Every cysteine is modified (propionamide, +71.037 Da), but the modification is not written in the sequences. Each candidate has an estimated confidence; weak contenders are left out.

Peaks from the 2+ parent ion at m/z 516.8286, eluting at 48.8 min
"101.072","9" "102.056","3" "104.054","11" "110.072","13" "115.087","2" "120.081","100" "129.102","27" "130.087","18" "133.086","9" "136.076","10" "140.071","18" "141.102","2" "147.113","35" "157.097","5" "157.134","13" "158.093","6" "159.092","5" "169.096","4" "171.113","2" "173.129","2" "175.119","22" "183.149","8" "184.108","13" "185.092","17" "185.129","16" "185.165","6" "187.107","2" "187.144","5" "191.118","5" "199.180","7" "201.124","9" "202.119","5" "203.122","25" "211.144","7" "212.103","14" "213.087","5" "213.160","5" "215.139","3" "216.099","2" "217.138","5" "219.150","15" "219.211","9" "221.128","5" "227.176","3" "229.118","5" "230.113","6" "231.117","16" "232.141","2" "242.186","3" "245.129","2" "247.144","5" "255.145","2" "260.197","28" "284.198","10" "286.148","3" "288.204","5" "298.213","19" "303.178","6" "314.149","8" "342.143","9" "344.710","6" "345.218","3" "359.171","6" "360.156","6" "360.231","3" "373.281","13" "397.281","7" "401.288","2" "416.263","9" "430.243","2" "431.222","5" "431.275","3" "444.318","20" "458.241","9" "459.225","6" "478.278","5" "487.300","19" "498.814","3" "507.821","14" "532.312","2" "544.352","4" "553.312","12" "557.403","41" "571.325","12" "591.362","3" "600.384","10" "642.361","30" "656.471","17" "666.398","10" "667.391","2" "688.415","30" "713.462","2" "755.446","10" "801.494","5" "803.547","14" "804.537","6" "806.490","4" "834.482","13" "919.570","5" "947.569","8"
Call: QTFVLALLK
Confidence: confident, 99%
Other possibilities: none found
Formula: C50H85N11O12
Calculated monoisotopic mass: 1031.6379 Da
Matched intensity: 52%
Backbone bonds with an ion: 7 of 8
Neutral mass: 1031.643 Da
Residues the ladder does not order: Q1-T2
Interpreted peaks: immonium F at 120.081; y5 at 557.403; y1 at 147.113; b6-H2O at 642.361; y2 at 260.197; y1-H2O at 129.102; y4 at 444.318; int LAL at 298.213; y1-NH3 at 130.087; y6 at 656.471; int FV-CO at 219.150; y7 at 803.547; precursor-H2O++ at 507.821; b2-H2O at 212.103; y3 at 373.281; b5-H2O at 571.325; b7-H2O at 755.446; int VLA at 284.198; b4-H2O at 458.241; a1 at 101.072; int VLAL at 397.281; int LL-CO at 199.180; b3-NH3 at 360.156; int VL-CO at 185.165; b4-NH3 at 459.225; b3-H2O at 359.171; b2 at 230.113; b2-NH3 at 213.087; a2 at 202.119; int VL at 213.160; int FV at 247.144; int FVL at 360.231; y2-H2O at 242.186; int LL at 227.176
Probable co-eluting peptide: ALRPDIPALIALAGR, charge 3, m/z 516.32; its peaks: y1 at 175.119; b2 at 185.129; y2 at 232.141; y3 at 303.178; y4 at 416.263; y5 at 487.300; b5 at 553.312; y6 at 600.384; b6 at 666.398; b8 at 834.482; b9 at 947.569

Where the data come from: The digestion used trypsin. Run on Q Exactive.